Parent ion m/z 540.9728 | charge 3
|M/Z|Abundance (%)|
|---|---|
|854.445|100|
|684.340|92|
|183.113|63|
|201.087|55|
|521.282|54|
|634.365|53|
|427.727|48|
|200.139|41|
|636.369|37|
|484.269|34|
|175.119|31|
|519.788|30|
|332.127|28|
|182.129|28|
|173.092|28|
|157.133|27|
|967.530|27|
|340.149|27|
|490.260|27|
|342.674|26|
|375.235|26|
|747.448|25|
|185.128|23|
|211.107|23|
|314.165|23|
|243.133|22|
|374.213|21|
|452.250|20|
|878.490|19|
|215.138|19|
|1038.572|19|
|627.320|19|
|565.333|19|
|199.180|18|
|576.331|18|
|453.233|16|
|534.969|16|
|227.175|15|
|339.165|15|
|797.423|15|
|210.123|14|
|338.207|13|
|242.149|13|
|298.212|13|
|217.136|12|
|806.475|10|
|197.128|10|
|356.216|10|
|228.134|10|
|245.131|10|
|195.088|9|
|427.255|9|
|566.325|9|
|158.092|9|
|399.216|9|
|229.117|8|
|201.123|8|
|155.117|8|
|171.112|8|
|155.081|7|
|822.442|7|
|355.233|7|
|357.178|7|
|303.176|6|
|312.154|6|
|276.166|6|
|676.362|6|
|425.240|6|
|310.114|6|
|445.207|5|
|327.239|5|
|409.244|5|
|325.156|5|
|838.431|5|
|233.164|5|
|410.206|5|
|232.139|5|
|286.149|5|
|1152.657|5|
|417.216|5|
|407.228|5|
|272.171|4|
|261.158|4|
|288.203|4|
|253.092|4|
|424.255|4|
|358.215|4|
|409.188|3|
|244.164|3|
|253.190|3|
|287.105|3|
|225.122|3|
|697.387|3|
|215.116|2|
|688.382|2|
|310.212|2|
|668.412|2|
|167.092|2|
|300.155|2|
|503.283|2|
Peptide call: QVELLAIGIGHDVTR
Posterior probability: 0.99
Mods: none | Error: -1.8 ppm | Bond coverage: 13 of 14 | From protein: Cobaltochelatase subunit CobT (SPO2855, Q5LPJ3) | Protein positions: 568-582 | Species: Ruegeria pomeroyi | Observed mass: 1619.897 Da
Annotation: 157.133 internal-LA-CO, 158.092 y1-NH3, 167.092 internal-GH-CO, 171.112 internal-IG, 175.119 y1, 183.113 internal-VT-H2O, 185.128 internal-LA, 195.088 internal-GH, 199.180 internal-LL-CO, 200.139 a2, 201.123 internal-VT, 210.123 b2-H2O, 211.107 b2-NH3, 215.138 internal-EL-CO, 225.122 internal-EL-H2O, 227.175 internal-LL, 228.134 b2, 229.117 internal-VE, 242.149 internal-AIG, 243.133 internal-EL, 253.092 internal-HD, 276.166 y2, 298.212 internal-LLA, 310.114 internal-GHD, 314.165 y5++, 338.207 internal-ELL-H2O, 339.165 b3-H2O, 340.149 b3-NH3, 342.674 y6++, 355.233 internal-LAIG, 356.216 internal-ELL, 357.178 b3, 375.235 y3, 399.216 y7++, 427.255 internal-ELLA, 427.727 y8++, 452.250 b4-H2O, 453.233 b4-NH3, 484.269 y9++, 490.260 y4, 519.788 y10++, 534.969 precursor-H2O+++, 565.333 b5-H2O, 566.325 b11++, 576.331 y11++, 627.320 y5, 636.369 b6-H2O, 684.340 y6, 688.382 y13-H2O++, 697.387 y13++, 797.423 y7, 806.475 b8-H2O, 854.445 y8, 967.530 y9, 1038.572 y10
Further peaks fit a co-eluting peptide: AEMLLFAAGR [z=2] - 201.087 b2, 232.139 y2, 303.176 y3, 332.127 b3, 374.213 y4, 521.282 y5, 634.365 y6, 747.448 y7, 878.490 y8

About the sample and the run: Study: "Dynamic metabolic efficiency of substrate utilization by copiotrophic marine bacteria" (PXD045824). The study covers Alteromonas macleodii and Ruegeria pomeroyi DSS-3. Cleavage enzyme: trypsin. The peptides were measured on Orbitrap Fusion.